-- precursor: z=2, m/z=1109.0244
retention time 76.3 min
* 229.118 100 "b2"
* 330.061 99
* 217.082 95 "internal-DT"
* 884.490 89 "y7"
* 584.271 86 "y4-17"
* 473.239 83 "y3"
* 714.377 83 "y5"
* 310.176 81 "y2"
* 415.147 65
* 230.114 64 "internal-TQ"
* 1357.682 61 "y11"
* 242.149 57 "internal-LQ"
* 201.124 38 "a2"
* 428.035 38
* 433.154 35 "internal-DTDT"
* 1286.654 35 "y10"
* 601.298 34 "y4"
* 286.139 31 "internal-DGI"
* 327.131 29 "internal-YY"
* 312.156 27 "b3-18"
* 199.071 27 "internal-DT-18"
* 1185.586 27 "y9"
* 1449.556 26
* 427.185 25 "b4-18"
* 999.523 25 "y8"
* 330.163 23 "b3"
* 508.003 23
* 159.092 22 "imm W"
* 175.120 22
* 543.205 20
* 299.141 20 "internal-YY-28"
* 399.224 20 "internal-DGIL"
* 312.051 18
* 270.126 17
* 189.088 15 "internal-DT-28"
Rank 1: IDTDTQWATWDGILQYYK (confidence 0.99)
Monoisotopic mass: 2216.0426 Da
Error: -3.8 ppm
Share of listed intensity explained: 79%
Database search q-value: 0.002
Precursor neutral mass: 2216.034 Da
Cleavage: one end was not made by the enzyme
Order not fixed by the main ion series: I1-D2, D4-W7, G12-I13, Y17-K18

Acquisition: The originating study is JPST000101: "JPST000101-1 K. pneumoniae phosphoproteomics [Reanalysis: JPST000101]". Sample organism: Klebsiella pneumoniae. The digestion used trypsin. The experiment used TripleTOF 5600 as its mass spectrometer.